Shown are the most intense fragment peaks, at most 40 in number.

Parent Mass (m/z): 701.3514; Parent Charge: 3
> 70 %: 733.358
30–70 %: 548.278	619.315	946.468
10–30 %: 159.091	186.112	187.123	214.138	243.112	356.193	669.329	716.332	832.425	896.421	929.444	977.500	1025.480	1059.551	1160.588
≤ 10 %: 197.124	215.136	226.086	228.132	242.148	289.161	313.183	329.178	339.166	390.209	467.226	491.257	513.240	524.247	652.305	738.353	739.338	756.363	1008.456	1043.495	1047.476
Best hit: QLNQGQSWTINVNAGTTGGR
Confidence in the match: 99%
Mods: none
Molecular formula: C87H140N30O31
Precursor mass error: +1.1 ppm
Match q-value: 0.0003
From protein: (wild Malaysian banana) hypothetical protein (GSMUA_179380.1, A0A804JN51)
Location: 50-69
Measured neutral mass: 2101.032 Da
Residues whose order the peaks leave open: Q1-L2, Q4-Q6, W8-T9, G18-R20
Fragment ions: {"159.091": "immonium W", "228.132": "int LN", "242.148": "b2", "289.161": "y3", "339.166": "b3-17", "356.193": "b3", "390.209": "y4", "467.226": "b4-17", "491.257": "y5", "524.247": "b5-17", "548.278": "y6", "619.315": "y7", "652.305": "b6-17", "669.329": "b6", "716.332": "y8-17", "733.358": "y8", "738.353": "b7-18", "739.338": "b7-17", "756.363": "b7", "832.425": "y9", "929.444": "y10-17", "946.468": "y10", "1025.480": "b9-18", "1043.495": "b9", "1059.551": "y11"}

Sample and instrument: This one is from Musa AAB Group. Cleaved with trypsin. MS instrument: Q Exactive.